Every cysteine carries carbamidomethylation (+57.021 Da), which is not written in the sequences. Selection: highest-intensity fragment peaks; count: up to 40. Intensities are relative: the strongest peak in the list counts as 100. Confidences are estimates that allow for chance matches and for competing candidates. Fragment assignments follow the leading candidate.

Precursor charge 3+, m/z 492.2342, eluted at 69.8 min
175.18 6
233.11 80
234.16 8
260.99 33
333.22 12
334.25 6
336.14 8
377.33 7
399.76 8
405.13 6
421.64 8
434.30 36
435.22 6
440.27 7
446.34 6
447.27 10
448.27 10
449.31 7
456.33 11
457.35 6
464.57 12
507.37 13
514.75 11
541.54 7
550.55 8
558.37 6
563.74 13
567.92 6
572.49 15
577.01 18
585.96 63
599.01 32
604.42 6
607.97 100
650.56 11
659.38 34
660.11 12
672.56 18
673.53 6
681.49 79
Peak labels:
ion	m/z
y1	175.18
a2	233.11
b2	260.99
y3	333.22
y4	434.30
y4 13C	435.22
b4	447.27
b9^2+	464.57
y10^2+	514.75
y11^2+	572.49
y6	604.42
y12^2+	607.97
y13-H2O^2+	672.56
y13^2+	681.49
Possible sequences:
* IFADADLSGITGTR and a calcium ion in place of two protons (+37.947 Da), position not fixed by the fragments, probability 90%
Precursor neutral mass: 1473.681 Da

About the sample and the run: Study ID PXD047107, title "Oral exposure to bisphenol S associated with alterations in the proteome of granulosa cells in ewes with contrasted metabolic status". Species sampled: Ovis aries. The sample: strain: Ile-de-France; material: granulosa cells from preovulatory follicles; fraction: gel band 2. The digesting enzyme was trypsin. Measurements were performed with LTQ Orbitrap Velos as the instrument. Fragment m/z values are accurate only to about 0.5.